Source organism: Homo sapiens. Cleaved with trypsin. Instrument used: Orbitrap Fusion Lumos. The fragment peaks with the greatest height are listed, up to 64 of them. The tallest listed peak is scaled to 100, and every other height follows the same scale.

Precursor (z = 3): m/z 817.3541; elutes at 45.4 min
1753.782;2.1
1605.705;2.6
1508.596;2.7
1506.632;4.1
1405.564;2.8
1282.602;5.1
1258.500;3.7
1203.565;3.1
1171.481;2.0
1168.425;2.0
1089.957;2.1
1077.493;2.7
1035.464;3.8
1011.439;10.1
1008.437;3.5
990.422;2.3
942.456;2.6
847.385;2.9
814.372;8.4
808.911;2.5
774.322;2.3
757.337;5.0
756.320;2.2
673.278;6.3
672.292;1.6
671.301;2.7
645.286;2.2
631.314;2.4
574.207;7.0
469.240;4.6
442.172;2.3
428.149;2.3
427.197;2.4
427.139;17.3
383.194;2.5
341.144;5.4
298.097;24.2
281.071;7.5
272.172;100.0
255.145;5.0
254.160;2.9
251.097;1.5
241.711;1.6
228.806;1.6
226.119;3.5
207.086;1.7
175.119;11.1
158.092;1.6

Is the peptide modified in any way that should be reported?
Yes, it is modified: carbamidomethylation on C1 and carbamidomethylation on C9.

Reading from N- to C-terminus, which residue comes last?
The residue is arginine (R).

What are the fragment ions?
175.119 -> y1 | 272.172 -> y2 | 757.337 -> y7 | 814.372 -> y8 | 942.456 -> y9 | 1282.602 -> y13 | 298.097 -> b2 | 427.139 -> b3 | 574.207 -> b4 | 673.278 -> b5 | 774.322 -> b6 | 1008.437 -> b8 | 1508.596 -> b13 | 1089.957 -> b20^2+ | 158.092 -> y1-NH3 | 254.160 -> y2-H2O | 255.145 -> y2-NH3 | 756.320 -> b6-H2O | 990.422 -> b8-H2O | 645.286 -> a5 | 226.119 -> internal PGA | 341.144 -> internal PGAD | 469.240 -> internal PGADK

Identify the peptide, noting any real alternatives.
C[+57.0215]HEFVTFSC[+57.0215]PGADKGPASDDPR (99%)

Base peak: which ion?
m/z 272.172 is labelled y2, which refers to the last 2 residues (PR), charge 1+.